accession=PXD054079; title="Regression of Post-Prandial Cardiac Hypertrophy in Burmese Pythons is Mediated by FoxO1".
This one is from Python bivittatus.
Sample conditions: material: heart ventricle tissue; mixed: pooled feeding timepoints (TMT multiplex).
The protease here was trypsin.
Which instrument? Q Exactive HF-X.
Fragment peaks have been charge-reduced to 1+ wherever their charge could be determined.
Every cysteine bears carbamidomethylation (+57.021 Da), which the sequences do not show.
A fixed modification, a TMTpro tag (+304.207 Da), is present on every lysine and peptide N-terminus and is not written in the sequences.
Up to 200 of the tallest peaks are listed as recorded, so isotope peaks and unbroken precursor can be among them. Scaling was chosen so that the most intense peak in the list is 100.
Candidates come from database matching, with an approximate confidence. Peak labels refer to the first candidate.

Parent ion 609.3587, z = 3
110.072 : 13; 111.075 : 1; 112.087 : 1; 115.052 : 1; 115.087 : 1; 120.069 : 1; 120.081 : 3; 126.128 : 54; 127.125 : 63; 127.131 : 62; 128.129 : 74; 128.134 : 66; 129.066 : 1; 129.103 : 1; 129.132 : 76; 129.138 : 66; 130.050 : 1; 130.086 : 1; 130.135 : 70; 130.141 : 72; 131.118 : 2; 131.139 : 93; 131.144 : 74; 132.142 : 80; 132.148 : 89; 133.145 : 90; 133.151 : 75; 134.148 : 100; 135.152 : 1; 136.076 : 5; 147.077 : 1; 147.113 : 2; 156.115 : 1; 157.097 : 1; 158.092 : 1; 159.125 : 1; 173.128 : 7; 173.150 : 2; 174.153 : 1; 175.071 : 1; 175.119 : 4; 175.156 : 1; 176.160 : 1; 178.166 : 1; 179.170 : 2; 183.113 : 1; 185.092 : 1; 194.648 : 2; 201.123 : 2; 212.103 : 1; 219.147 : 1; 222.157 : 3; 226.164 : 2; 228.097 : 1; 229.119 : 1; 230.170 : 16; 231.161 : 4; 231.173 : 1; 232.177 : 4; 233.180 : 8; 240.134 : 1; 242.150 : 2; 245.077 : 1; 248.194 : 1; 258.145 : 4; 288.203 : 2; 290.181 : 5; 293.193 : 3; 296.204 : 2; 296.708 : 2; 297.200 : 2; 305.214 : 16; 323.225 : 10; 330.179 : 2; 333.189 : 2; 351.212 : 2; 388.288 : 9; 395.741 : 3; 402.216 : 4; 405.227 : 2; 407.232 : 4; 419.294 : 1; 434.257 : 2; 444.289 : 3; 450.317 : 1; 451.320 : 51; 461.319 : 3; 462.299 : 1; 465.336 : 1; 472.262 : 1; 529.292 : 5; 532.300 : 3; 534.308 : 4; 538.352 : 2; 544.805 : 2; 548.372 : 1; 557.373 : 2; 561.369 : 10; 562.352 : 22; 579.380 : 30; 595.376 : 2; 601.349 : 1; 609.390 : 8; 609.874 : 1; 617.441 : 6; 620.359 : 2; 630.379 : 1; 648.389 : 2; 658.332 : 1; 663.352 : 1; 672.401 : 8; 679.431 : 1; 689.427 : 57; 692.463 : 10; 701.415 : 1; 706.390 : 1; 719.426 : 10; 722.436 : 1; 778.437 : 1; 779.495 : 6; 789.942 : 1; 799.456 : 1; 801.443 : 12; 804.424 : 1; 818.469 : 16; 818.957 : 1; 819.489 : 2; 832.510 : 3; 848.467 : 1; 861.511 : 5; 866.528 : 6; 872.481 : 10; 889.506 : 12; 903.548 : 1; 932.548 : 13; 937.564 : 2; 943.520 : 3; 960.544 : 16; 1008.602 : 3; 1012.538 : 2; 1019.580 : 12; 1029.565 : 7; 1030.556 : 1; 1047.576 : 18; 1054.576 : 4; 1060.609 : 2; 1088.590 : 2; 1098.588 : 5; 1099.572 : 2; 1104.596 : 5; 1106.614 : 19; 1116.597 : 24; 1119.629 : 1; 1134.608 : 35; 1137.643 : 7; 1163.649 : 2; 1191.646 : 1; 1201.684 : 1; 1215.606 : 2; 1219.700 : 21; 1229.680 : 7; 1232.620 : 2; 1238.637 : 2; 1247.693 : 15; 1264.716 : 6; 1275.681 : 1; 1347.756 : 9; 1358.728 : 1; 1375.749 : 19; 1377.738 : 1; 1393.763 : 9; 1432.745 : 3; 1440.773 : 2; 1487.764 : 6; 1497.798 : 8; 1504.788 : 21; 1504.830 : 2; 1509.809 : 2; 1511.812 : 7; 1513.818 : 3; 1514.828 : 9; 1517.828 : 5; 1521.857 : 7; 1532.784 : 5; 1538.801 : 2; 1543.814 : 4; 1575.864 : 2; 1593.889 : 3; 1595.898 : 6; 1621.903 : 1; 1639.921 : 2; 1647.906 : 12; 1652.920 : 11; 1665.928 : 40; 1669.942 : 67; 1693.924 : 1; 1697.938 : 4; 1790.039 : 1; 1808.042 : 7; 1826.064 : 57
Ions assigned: 451.320 = y1+ +K; 226.164 = y1++; 579.380 = y2+ +Q; 692.463 = y3+ +L; 779.495 = y4+ +S; 866.528 = y5+ +S; 937.564 = y6+ +A; 1008.602 = y7+ +A; 1137.643 = y8+ +E; 461.319 = b1+ +R; 231.161 = b1++; 689.427 = b3+ +LD; 818.469 = b4+ +E; 889.506 = b5+ +A; 960.544 = b6+ +A; 1047.576 = b7+ +S; 1134.608 = b8+ +S; 1247.693 = b9+ +L; 1375.749 = b10+ +Q; 561.369 = y2-H2O+; 562.352 = y2-NH3+; 1119.629 = y8-H2O+; 1347.756 = y10-H2O+; 557.373 = b2-NH3+; 672.401 = b3-NH3+; 801.443 = b4-NH3+; 872.481 = b5-NH3+; 943.520 = b6-NH3+; 472.262 = b6-NH3++; 1029.565 = b7-H2O+; 1116.597 = b8-H2O+; 1229.680 = b9-H2O+; 1358.728 = b10-NH3+; 861.511 = a5+; 932.548 = a6+; 1019.580 = a7+; 1106.614 = a8+; 1219.700 = a9+; 1826.064 = precursor+; 147.077 = internal SS-CO; 173.128 = internal SL-CO; 175.071 = internal SS; 183.113 = internal SL-H2O; 201.123 = internal SL; 229.119 = internal LD; 242.150 = internal LQ; 245.077 = internal DE; 112.087 = imm(R-NH3); 305.214 = whole tag; 126.128 = tag reporter; 127.125 = tag reporter; 127.131 = tag reporter; 128.129 = tag reporter; 128.134 = tag reporter; 129.132 = tag reporter; 129.138 = tag reporter; 130.135 = tag reporter; 130.141 = tag reporter; 131.139 = tag reporter; 131.144 = tag reporter; 132.142 = tag reporter; 132.148 = tag reporter; 133.145 = tag reporter; 133.151 = tag reporter; 134.148 = tag reporter; 135.152 = tag reporter
Proposed sequence: RLDEAASSLQK [0.99]
Modified residues: only the fixed ones | Molecular formula: C66[13C]14H138N18[15N]4O25 | Precursor mass error: -0.6 ppm | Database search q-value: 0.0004